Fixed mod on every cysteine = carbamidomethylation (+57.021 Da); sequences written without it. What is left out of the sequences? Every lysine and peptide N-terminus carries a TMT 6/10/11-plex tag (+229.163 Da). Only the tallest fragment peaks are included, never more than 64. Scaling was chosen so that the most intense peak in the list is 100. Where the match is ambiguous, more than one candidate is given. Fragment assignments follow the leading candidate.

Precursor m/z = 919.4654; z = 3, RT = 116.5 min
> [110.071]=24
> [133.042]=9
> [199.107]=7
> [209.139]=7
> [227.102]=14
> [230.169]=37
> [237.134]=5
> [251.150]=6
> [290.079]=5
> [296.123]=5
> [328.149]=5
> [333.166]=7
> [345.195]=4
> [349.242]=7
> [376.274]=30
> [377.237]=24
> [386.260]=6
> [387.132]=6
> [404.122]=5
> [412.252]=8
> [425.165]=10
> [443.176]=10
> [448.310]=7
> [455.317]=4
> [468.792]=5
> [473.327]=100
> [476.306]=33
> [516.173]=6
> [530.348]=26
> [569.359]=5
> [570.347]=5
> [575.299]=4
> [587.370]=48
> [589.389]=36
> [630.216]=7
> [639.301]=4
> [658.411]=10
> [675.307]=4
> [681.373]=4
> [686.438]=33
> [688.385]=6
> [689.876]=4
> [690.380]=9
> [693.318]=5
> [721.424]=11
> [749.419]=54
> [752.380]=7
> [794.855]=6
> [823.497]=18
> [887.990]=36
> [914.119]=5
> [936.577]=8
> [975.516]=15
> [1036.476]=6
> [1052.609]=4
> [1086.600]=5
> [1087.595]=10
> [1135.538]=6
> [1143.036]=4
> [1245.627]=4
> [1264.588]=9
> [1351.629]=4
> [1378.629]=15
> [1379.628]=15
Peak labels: 376.274 is y1 +K | 473.327 is y2 +P | 587.370 is y3 +N | 686.438 is y4 +V | 823.497 is y5 +H | 412.252 is y5++ | 936.577 is y6 +L | 468.792 is y6++ | 689.876 is y10++ | 377.237 is b1 +F | 476.306 is b2 +V | 589.389 is b3 +L | 749.419 is b4 +C | 975.516 is b6 +PE | 1135.538 is b7 +C | 1264.588 is b8 +E | 1378.629 is b9 +N | 455.317 is y2-H2O | 569.359 is y3-H2O | 570.347 is y3-NH3 | 349.242 is a1 | 448.310 is a2 | 721.424 is a4 | 199.107 is internal PE-CO | 209.139 is internal HV-CO | 227.102 is internal PE | 237.134 is internal HV | 251.150 is internal LH | 290.079 is internal EC | 328.149 is internal PET | 387.132 is internal CPE | 404.122 is internal CEN | 443.176 is internal PETD | 516.173 is internal PECE | 630.216 is internal PECEN | 693.318 is internal PETDLH | 110.071 is immonium H | 133.042 is immonium C(cam) | 230.169 is cleaved tag | 1379.628 is b9 iso1
Proposed peptides: {"FVLCPECENPETDLHVNPK": "99%"}
Chemical formula: C115[13C]8H192N28[15N]2O37S2
Calculated monoisotopic mass: 2755.3715 Da
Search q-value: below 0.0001
Protein: Eukaryotic translation initiation factor 5 (EIF5, A0ABI7X9P6)
Species: Felis catus
Observed mass: 2755.374 Da
Order not fixed by the main ion series: P5-E6, P10-D13

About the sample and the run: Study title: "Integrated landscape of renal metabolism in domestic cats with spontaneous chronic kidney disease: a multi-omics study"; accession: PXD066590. Origin (species): Felis catus. Experimental condition: material: kidney cortex. The peptides result from digestion with trypsin. Data acquired on Orbitrap Fusion Lumos.